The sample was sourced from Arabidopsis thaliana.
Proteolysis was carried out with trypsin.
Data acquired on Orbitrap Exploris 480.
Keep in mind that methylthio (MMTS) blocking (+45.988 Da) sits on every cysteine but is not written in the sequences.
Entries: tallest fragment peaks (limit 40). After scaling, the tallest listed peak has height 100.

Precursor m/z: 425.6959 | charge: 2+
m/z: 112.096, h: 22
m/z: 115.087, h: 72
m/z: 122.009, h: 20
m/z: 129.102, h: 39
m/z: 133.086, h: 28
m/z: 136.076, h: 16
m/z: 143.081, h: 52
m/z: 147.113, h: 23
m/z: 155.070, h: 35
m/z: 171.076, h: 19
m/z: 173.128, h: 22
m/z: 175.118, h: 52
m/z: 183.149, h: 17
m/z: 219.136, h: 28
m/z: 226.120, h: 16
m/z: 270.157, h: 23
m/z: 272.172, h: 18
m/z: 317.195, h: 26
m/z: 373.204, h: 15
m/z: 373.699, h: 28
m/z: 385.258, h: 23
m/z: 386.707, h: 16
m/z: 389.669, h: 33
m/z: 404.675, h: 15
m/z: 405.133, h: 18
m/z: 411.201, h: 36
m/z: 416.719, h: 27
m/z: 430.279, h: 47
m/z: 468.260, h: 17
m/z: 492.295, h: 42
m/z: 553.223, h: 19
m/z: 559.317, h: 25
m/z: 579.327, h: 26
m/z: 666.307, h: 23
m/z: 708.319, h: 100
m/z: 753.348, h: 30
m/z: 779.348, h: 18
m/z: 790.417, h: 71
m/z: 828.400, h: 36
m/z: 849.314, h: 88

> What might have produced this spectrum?
1) AACELAAR (highly likely)

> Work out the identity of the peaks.
175.12 y1; 317.20 y3; 430.28 y4; 559.32 y5; 708.32 y6; 779.35 y7; 143.08 b2; 115.09 a2

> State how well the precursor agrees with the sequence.
m/z (calc) = 425.6991; error = -7.6 ppm.

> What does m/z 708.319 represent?
m/z 708.319 is labelled y6, which refers to the last 6 residues (CELAAR), charge 1+.

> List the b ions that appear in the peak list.
b2.